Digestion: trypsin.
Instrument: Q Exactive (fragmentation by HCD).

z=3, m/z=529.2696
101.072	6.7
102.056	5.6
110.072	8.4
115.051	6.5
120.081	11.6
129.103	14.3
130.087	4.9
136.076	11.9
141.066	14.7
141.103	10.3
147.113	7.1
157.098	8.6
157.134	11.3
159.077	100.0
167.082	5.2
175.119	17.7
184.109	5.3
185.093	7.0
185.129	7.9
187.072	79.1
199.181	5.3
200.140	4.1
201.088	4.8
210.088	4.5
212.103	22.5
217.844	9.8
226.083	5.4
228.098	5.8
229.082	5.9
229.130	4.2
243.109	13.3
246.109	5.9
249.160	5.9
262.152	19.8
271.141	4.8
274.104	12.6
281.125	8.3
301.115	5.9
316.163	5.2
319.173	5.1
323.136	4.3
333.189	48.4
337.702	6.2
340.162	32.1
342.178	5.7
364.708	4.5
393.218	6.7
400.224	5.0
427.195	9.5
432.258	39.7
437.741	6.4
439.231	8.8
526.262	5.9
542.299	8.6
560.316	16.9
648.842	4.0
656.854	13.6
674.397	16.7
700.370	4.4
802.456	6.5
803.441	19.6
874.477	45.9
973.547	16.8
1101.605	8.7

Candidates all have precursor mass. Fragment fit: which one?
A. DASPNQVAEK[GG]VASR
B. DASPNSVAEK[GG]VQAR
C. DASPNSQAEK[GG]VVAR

Option: A; peptide: DASPNQVAEK[GG]VASR.

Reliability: high, 99%
Fragment ions: 159.077 -> a2 | 187.072 -> b2 | 333.189 -> y3 | 874.477 -> y7 | 432.258 -> y4 | 340.162 -> internal-PNQ | 212.103 -> internal-PN | 262.152 -> y2 | 803.441 -> y6 | 175.119 -> y1 | 973.547 -> y8 | 674.397 -> y5 | 656.854 -> y11²⁺ | 243.109 -> internal-NQ | 274.104 -> b3 | 427.195 -> internal-SPNQ | 439.231 -> internal-PNQV | 1101.605 -> y9 | 157.098 -> internal-SP-CO | 542.299 -> y9-H2O²⁺ | 185.093 -> internal-SP | 101.072 -> immonium Q | 393.218 -> y6-H2O²⁺ | 437.741 -> y7²⁺ | 337.702 -> y5²⁺ | 246.109 -> a3 | 342.178 -> internal-NQV | 102.056 -> immonium E | 184.109 -> internal-PN-CO | 316.163 -> y3-NH3 | 167.082 -> internal-SP-H2O | 201.088 -> internal-AE | 700.370 -> y12²⁺